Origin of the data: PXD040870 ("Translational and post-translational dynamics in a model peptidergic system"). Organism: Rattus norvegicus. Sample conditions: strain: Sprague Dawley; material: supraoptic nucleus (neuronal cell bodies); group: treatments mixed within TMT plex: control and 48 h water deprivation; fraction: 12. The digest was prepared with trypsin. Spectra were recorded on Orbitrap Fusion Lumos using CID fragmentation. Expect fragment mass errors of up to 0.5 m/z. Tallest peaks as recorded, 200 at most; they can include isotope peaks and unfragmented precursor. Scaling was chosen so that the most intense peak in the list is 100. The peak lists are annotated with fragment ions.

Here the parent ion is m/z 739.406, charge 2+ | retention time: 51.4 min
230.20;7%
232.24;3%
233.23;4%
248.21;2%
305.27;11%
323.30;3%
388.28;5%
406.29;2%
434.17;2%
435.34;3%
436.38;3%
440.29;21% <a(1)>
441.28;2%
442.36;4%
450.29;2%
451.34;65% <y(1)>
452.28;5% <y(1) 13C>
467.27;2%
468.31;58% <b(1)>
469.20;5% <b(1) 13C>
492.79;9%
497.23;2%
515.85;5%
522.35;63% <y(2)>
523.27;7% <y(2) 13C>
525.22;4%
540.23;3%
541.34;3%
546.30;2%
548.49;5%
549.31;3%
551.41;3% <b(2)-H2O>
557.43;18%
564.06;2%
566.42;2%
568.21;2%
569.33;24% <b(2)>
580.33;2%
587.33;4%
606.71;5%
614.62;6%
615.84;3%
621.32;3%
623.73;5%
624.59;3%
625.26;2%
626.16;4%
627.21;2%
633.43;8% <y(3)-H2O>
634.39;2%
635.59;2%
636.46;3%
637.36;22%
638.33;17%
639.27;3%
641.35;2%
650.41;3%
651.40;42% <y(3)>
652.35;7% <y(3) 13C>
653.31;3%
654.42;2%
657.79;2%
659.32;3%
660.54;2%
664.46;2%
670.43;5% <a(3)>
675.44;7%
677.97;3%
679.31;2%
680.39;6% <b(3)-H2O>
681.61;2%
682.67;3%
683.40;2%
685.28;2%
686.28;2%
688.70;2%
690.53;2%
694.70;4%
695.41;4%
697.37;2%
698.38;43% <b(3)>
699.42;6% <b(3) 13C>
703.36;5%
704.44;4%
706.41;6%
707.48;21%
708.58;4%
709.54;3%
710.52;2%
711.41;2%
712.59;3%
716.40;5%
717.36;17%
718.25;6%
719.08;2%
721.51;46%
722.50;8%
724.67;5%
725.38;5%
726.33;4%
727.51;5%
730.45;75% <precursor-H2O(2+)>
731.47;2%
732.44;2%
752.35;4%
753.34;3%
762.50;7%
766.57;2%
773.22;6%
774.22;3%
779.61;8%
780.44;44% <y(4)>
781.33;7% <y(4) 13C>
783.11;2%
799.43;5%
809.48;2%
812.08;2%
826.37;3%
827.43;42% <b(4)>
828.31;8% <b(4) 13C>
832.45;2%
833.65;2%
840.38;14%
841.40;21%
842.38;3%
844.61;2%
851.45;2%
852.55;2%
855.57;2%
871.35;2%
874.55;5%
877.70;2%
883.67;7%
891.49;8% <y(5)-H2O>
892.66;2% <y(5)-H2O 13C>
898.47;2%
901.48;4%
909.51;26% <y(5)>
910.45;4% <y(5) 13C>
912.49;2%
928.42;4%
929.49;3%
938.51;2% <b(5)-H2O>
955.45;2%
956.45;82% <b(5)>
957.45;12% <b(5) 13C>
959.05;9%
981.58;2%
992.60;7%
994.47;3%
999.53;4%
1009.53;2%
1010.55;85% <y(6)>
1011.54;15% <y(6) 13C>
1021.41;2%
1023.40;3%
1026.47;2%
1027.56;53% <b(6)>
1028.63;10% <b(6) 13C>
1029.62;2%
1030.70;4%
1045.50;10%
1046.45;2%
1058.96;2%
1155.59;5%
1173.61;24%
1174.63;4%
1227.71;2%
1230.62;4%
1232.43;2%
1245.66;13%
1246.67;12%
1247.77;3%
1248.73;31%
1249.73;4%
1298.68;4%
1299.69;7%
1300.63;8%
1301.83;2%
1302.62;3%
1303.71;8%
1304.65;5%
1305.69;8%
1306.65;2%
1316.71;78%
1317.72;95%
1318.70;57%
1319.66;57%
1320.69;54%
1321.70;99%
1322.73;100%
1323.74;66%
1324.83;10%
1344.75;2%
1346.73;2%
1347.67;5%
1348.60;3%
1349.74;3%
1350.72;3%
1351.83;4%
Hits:
* [+304.2071]-YTEEEAK[+304.2071]	99%
Modifications: a TMTpro tag on the N-terminus and a TMTpro tag on K7
Elemental formula: C53[13C]14H106N10[15N]4O22
Share of listed intensity explained: 38%
Backbone bonds with an ion: 6 of 6
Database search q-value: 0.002
Organism: Rattus norvegicus
Cleavage: one end was not made by the enzyme